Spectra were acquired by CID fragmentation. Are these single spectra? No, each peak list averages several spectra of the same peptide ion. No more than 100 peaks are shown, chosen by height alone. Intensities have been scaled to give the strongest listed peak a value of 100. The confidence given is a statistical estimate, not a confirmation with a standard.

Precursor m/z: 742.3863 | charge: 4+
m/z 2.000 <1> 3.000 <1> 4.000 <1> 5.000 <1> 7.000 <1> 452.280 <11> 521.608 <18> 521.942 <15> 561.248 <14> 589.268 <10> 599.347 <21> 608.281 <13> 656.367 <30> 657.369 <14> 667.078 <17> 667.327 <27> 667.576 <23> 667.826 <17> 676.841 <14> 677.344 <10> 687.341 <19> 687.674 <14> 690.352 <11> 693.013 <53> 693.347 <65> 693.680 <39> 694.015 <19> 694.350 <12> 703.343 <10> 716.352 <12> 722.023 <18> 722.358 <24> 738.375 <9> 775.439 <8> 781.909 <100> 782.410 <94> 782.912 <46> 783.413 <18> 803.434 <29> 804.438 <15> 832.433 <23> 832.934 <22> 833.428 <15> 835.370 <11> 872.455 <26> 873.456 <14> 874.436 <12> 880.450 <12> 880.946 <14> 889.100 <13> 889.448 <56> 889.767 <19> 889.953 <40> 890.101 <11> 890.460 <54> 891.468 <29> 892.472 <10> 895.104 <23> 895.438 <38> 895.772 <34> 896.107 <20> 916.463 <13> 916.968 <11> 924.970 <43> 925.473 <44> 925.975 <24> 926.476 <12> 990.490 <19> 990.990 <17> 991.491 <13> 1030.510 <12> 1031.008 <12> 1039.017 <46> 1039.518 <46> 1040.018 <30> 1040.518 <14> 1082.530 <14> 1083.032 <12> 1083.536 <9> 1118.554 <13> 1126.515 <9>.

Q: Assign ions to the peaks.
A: 874.436 y(7), 1126.515 y(9), 676.841 y(11)++, 781.909 y(13)++, 521.608 y(13)+++, 832.433 y(14)++, 889.448 y(15)++, 924.970 y(16)++, 990.490 y(17)++, 1039.017 y(18)++, 693.013 y(18)+++, 1082.530 y(19)++, 722.023 y(19)+++, 895.104 y(24)+++, 452.280 b(5), 599.347 b(6), 656.367 b(7), 803.434 b(8), 1118.554 b(11), 880.450 y(15)-H2O++, 880.946 y(15)-NH3++, 916.463 y(16)-NH3++, 1030.510 y(18)-NH3++, 872.455 b(9)-H2O, 775.439 a(8), 521.942 y(13)+++ M+1, 657.369 b(7) M+1, 677.344 y(11)++ M+1, 693.347 y(18)+++ M+1, 693.680 y(18)+++ M+2, 694.015 y(18)+++ M+3, 722.358 y(19)+++ M+1, 782.410 y(13)++ M+1, 782.912 y(13)++ M+2, 783.413 y(13)++ M+3, 804.438 b(8) M+1, 832.934 y(14)++ M+1, 833.428 y(14)++ M+2, 873.456 b(9)-H2O M+1, 889.953 y(15)++ M+1, 890.460 y(15)++ M+2, 895.438 y(24)+++ M+1, 895.772 y(24)+++ M+2, 896.107 y(24)+++ M+3, 916.968 y(16)-NH3++ M+1, 925.473 y(16)++ M+1, 925.975 y(16)++ M+2, 926.476 y(16)++ M+3, 990.990 y(17)++ M+1, 991.491 y(17)++ M+2, 1031.008 y(18)-NH3++ M+1, 1039.518 y(18)++ M+1, 1040.018 y(18)++ M+2, 1040.518 y(18)++ M+3, 1083.032 y(19)++ M+1, 1083.536 y(19)++ M+2

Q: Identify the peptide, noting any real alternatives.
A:
1) IGLPAFGFSPMANTPILLHDHNEFLSK [confident]